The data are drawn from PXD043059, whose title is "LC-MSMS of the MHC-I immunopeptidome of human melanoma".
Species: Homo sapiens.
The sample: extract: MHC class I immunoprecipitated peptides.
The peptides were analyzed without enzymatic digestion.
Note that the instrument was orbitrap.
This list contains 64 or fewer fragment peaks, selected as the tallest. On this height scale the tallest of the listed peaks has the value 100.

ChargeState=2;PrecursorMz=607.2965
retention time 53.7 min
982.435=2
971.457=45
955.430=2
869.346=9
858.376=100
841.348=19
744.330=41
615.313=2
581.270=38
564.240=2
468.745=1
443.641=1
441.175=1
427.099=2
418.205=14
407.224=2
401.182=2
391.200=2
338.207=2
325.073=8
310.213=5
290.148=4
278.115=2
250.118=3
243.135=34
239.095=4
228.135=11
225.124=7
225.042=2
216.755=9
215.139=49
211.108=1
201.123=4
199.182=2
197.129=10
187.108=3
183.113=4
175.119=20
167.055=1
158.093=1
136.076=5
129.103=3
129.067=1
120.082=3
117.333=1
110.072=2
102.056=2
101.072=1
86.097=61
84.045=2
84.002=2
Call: ELINYYQDR
Confidence: near certain
Modifications: none
Calculated mass: 1212.5775 Da
Matched intensity: 85%
Bond coverage: 7 of 8
From protein: Clathrin heavy chain 1 (CLTC, Q00610)
Location: 1285-1293
Organism: Homo sapiens
Interpreted peaks: Imm-E-H2O 84.045; Imm-L/I 86.097; Imm-Q 101.072; a1 102.056; Imm-Y 136.076; y1-NH3 158.093; y1 175.119; a2 215.139; b2-H2O 225.124; internal IN 228.135; b2 243.135; internal NY-CO 250.118; internal NY 278.115; y2 290.148; b3-H2O 338.207; internal INY 391.200; y3-NH3 401.182; y3 418.205; internal NYY 441.175; y4-NH3 564.240; y4 581.270; b5-H2O 615.313; y5 744.330; y6-NH3 841.348; y6 858.376; y7 971.457